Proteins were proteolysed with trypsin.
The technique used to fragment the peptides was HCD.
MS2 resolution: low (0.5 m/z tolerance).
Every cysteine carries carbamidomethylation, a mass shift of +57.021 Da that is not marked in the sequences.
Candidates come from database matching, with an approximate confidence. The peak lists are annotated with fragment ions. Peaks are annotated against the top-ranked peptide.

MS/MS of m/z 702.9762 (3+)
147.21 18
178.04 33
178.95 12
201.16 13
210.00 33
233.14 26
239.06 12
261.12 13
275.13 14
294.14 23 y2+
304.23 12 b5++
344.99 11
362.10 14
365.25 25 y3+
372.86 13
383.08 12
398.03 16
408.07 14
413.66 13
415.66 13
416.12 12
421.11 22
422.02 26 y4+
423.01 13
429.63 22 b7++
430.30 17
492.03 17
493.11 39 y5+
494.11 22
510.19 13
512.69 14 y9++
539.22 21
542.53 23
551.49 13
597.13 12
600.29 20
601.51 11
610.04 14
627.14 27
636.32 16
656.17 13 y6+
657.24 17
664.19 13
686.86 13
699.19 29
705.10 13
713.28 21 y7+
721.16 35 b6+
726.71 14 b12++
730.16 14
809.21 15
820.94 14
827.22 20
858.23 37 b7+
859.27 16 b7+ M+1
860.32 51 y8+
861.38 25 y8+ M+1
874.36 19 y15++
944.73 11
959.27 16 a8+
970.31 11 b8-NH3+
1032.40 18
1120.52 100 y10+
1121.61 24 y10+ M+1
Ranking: {"KCACSNHEPYFGYAGAFK": "99%"}
Modifications: only the fixed ones
Matched intensity: 43%
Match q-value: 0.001
Observed mass: 2105.907 Da
Order not fixed by the main ion series: K1-A3, C4-S5, F17-K18